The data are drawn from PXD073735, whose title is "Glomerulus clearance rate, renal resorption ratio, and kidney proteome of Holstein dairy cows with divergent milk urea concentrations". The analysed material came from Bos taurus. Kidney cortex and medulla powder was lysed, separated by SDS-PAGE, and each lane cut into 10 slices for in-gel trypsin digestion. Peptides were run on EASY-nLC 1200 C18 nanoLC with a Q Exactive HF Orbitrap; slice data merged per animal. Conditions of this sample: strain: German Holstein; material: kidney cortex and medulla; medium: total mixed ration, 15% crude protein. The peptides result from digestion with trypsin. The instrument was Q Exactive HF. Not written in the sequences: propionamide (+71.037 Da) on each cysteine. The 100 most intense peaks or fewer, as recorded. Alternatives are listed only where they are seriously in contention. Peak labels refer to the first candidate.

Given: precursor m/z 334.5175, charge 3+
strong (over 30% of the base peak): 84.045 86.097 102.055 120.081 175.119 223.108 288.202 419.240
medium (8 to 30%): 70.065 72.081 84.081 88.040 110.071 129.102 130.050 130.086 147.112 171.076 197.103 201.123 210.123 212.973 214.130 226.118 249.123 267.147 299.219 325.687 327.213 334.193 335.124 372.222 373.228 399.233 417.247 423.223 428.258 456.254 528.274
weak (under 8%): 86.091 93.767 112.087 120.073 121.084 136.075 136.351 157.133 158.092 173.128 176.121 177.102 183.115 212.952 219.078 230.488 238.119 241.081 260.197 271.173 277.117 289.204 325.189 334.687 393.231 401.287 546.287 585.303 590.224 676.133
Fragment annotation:
175.119	y(1) +R
288.202	y(2) +L
417.247	y(3) +E
546.287	y(4) +E
214.130	b(2) +GR
327.213	b(3) +L
456.254	b(4) +E
585.303	b(5) +E
158.092	y(1)-NH3
271.173	y(2)-NH3
399.233	y(3)-H2O
528.274	y(4)-H2O
197.103	b(2)-NH3
299.219	a(3)
428.258	a(4)
84.045	Imm-E-H2O
86.097	Imm-L/I
102.055	Imm-E
112.087	Imm-R-NH3
176.121	y(1)+i
289.204	y(2)+i
Leading candidate: GRLEEELR [0.99]
Modified residues: none
Intensity explained: 47%
Bonds covered: 6 of 7
From protein: Vacuolar protein sorting-associated protein 51 homolog (VPS51, A6QQ47)
Observed mass: 1000.531 Da
Order not fixed by the main ion series: G1-R2